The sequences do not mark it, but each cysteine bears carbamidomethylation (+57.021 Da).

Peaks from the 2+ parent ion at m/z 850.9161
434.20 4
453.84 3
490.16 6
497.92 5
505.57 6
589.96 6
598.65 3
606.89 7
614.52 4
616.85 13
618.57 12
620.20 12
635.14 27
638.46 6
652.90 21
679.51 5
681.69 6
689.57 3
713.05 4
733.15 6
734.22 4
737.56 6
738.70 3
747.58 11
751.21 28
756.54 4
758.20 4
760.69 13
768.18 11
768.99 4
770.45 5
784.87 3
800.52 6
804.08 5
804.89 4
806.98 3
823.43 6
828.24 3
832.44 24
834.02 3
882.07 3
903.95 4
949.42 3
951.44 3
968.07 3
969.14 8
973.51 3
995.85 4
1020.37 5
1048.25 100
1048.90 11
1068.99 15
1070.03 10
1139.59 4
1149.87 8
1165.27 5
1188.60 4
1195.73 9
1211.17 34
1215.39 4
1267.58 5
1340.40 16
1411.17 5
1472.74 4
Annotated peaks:
434.20  y3 +TWK
620.20  y5 +DA
733.15  y6 +I
804.08  y7 +A
1048.25  y9 +PF
1211.17  y10 +Y
1340.40  y11 +E
490.16  b5
652.90  b6 +Y
968.07  b9 +PFA
747.58  y13-H2O(2+)
635.14  b6-H2O
Candidate: TSTAEYPFAIDATWK
Match probability: 99%
PTMs: none; Chemical formula: C79H113N17O25; Error: +4.9 ppm; Matched intensity: 42%; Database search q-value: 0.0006; Precursor neutral mass: 1699.818 Da; Residues whose order the peaks leave open: T1-A4, P7-F8, D11-A12, T13-K15

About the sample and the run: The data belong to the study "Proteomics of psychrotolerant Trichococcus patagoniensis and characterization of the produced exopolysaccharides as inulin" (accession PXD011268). Organism of origin: Trichococcus patagoniensis. Experimental condition: strain: DSM 18806T; material: cells; treatment: growth at 0 °C; extract: French press lysate, in-gel tryptic digest; fraction: gel slice d. For digestion, trypsin was used. Note that the data were acquired on LTQ Orbitrap with CID fragmentation. The fragment scans are low resolution (about ±0.5 m/z).